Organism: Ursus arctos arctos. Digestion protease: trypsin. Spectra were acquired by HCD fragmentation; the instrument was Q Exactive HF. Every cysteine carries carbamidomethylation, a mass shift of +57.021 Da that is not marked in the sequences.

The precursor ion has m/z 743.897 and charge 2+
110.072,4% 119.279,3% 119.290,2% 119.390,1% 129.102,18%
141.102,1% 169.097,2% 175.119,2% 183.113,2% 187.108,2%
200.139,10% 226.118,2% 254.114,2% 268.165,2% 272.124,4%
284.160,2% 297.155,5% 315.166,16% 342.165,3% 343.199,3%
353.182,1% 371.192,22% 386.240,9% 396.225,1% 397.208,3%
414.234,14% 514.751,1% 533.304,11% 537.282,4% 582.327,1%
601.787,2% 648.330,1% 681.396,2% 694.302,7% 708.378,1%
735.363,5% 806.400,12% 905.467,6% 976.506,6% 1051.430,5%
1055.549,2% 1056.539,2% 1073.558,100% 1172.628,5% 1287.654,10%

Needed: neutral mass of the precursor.
Neutral mass: 1485.779 Da; formula: (m/z − 1.00728) × 2.

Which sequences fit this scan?
#1 AKDVPAVASDSITGR [firm, 99%]

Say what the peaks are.
ion	m/z
int(PA-28)	141.102
int(PA)	169.097
y1	175.119
b2-17	183.113
b2	200.139
int(VPA)	268.165
b3-18	297.155
b3	315.166
int(KDV)	343.199
a4	386.240
b4-18	396.225
b4-17	397.208
b4	414.234
y5	533.304
y11^2	537.282
b6	582.327
y6	648.330
b7	681.396
y14^2	708.378
y7	735.363
y8	806.400
y9	905.467
y10	976.506
y11-18	1055.549
y11-17	1056.539
y11	1073.558
y12	1172.628
y13	1287.654